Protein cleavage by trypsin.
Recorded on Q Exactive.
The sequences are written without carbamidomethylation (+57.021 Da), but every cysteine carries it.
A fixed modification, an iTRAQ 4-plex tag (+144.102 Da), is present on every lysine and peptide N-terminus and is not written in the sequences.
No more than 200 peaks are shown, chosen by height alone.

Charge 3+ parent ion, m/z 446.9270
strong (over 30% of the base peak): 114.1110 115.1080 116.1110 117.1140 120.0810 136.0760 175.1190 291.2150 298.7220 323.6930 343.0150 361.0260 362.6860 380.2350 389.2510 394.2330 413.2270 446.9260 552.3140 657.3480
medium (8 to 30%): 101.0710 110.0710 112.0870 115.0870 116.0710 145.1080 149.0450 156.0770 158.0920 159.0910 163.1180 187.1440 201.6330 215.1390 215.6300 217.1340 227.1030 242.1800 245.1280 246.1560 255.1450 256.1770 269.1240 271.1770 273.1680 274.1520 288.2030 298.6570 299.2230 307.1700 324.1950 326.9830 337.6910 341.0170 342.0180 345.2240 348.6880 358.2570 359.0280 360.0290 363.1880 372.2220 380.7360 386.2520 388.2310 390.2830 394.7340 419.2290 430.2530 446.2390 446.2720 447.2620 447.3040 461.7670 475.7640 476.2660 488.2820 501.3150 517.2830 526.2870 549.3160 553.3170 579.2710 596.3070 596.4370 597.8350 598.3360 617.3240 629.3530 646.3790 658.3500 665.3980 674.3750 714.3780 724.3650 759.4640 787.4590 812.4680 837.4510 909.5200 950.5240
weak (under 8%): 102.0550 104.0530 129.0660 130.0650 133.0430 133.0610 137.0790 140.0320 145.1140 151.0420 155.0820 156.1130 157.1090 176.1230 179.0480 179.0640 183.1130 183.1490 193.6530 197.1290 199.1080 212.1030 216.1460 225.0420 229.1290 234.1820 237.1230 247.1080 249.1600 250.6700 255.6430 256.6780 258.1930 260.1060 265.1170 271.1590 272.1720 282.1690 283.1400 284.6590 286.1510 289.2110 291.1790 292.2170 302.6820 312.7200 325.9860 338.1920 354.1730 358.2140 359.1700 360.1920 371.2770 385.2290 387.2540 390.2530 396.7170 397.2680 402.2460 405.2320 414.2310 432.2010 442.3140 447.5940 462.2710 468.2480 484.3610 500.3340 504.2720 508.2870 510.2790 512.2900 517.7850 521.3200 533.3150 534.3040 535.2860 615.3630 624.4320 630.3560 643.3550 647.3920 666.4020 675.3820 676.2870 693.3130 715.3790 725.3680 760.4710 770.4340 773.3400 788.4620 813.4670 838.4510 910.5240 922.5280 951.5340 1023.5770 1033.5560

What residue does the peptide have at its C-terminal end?
The residue is arginine (R).

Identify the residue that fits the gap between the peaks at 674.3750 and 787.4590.
The step is 113.0840; leucine or isoleucine (L/I) has residue mass 113.0841 and matches it.

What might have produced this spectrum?
ERPFLYTLR (0.99)

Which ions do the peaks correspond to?
102.0550 -> Imm-E | 112.0870 -> Imm-R-NH3 | 114.1110 -> reporter | 115.1080 -> reporter | 116.1110 -> reporter | 117.1140 -> reporter | 120.0810 -> Imm-F | 136.0760 -> Imm-Y | 137.0790 -> Imm-Y+i | 145.1080 -> whole tag | 157.1090 -> y1-H2O | 158.0920 -> y1-NH3 | 175.1190 -> y1 | 176.1230 -> y1+i | 187.1440 -> internal-TL-CO | 197.1290 -> internal-TL-H2O | 215.1390 -> internal-TL | 215.6300 -> b2^2 | 217.1340 -> internal-PF-CO | 237.1230 -> internal-YT-CO | 245.1280 -> internal-PF | 246.1560 -> a1 | 247.1080 -> internal-YT-H2O | 255.6430 -> b3-NH3^2 | 265.1170 -> internal-YT | 271.1770 -> y2-NH3 | 274.1520 -> b1 | 288.2030 -> y2 | 337.6910 -> b4^2 | 338.1920 -> b4^2+i | 358.2140 -> internal-PFL | 372.2220 -> y3-NH3 | 385.2290 -> b5-H2O^2 | 389.2510 -> y3 | 390.2530 -> y3+i | 394.2330 -> b5^2 | 394.7340 -> b5^2+i | 413.2270 -> b2-NH3 | 414.2310 -> b2-NH3+i | 430.2530 -> b2 | 446.9260 -> precursor^3 | 447.2620 -> precursor^3+i | 447.5940 -> precursor^3+2i | 475.7640 -> b6^2 | 476.2660 -> b6^2+i | 510.2790 -> b3-NH3 | 517.2830 -> b7-H2O^2 | 517.7850 -> b7-H2O^2+i | 526.2870 -> b7^2 | 533.3150 -> y8^2 | 534.3040 -> y4-H2O | 535.2860 -> y4-NH3 | 552.3140 -> y4 | 553.3170 -> y4+i | 646.3790 -> a4 | 647.3920 -> y5-H2O | 657.3480 -> b4-NH3 | 658.3500 -> b4-NH3+i | 665.3980 -> y5 | 666.4020 -> y5+i | 674.3750 -> b4 | 675.3820 -> b4+i | 759.4640 -> a5 | 760.4710 -> a5+i | 770.4340 -> b5-NH3 | 787.4590 -> b5 | 788.4620 -> b5+i | 812.4680 -> y6 | 813.4670 -> y6+i | 909.5200 -> y7 | 910.5240 -> y7+i | 922.5280 -> a6 | 950.5240 -> b6 | 951.5340 -> b6+i | 1033.5560 -> b7-H2O

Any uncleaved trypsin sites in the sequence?
No missed sites.

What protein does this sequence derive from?
Phospholipase B1, membrane-associated (Plb1, Q3TTY0), residues 1397 to 1405.